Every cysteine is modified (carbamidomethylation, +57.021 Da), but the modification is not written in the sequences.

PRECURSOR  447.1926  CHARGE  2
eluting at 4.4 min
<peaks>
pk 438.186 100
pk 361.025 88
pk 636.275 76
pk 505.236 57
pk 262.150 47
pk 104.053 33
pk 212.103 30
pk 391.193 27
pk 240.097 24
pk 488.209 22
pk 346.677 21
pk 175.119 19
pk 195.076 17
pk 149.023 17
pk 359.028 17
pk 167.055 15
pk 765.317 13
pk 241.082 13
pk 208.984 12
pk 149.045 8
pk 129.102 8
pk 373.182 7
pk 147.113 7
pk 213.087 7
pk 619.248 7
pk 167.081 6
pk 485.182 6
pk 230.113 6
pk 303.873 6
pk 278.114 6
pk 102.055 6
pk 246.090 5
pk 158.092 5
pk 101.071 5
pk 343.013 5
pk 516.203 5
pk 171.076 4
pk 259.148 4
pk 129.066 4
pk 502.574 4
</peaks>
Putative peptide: QEMNESR (almost certain)
PTMs: none
Elemental formula: C33H56N12O15S
Calculated monoisotopic mass: 892.3709 Da
Mass error: -0.3 ppm
Backbone bonds with an ion: 6 of 6
Source protein: Peripherin (PRPH, P41219)
Residues: 310-316
Taxon: Homo sapiens
Precursor neutral mass: 892.371 Da
What each peak is: prec-H2O++ = 438.186, y5 = 636.275, y4 = 505.236, y2 = 262.150, immonium M = 104.053, y3 = 391.193, b2-H2O = 240.097, y4-NH3 = 488.209, y1 = 175.119, y6 = 765.317, b2-NH3 = 241.082, y3-H2O = 373.182, y5-NH3 = 619.248, b4-H2O = 485.182, a2 = 230.113, immonium E = 102.055, int MN = 246.090, y1-NH3 = 158.092, a1 = 101.071

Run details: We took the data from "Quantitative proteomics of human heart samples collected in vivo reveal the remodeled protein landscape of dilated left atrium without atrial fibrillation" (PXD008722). Species sampled: Homo sapiens. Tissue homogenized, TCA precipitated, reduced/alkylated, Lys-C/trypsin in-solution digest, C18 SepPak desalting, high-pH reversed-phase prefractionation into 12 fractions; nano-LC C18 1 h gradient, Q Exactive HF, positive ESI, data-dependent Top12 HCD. The sample: material: right atrium biopsy; clinical group: mitral valve regurgitation; fraction: 2. The protease here was trypsin. Fragmented using HCD.